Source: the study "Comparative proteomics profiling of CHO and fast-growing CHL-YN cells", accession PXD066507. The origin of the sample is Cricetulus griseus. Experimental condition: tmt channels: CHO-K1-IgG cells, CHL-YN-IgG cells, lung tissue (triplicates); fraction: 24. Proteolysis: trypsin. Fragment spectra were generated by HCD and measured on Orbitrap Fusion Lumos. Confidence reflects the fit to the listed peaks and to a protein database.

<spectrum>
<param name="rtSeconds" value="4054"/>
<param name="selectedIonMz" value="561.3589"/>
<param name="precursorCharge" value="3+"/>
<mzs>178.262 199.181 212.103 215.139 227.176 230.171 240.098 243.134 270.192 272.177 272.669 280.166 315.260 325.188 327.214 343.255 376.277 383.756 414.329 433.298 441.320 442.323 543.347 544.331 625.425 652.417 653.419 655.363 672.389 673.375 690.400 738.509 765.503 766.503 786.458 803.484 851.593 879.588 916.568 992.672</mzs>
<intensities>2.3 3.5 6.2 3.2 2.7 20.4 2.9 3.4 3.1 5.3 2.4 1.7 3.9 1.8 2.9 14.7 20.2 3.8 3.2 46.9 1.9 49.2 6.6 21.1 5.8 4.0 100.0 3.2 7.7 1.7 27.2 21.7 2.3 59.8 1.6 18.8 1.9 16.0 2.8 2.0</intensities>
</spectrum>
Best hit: (+229.16)-IVPNILLEQGK(+229.16)
ID confidence: 99%
Runners-up: none found
Modifications: a TMT 6/10/11-plex tag on the N-terminus and a TMT 6/10/11-plex tag on K11 | Molecular formula: C72[13C]8H138N16[15N]2O20 | Error: +0.3 ppm | Intensity explained: 93% | Backbone bonds with an ion: 8 of 10 | Observed mass: 1681.055 Da | Order not fixed by the main ion series: P3-N4, E8-Q9
Annotation: y1 at 376.277, y2 at 433.298, y4 at 690.400, y5 at 803.484, y6 at 916.568, b1 at 343.255, b2 at 442.323, b4 at 653.419, b5 at 766.503, b6 at 879.588, b7 at 992.672, y3-H2O at 543.347, y3-NH3 at 544.331, y3-NH3++ at 272.669, y4-H2O at 672.389, y4-NH3 at 673.375, y5-NH3 at 786.458, a1 at 315.260, a2 at 414.329, a4 at 625.425, a5 at 738.509, a6 at 851.593, internal IL-CO at 199.181, internal PN at 212.103, internal LE-CO at 215.139, internal IL at 227.176, internal LE at 243.134, internal PNI at 325.188, intact tag at 230.171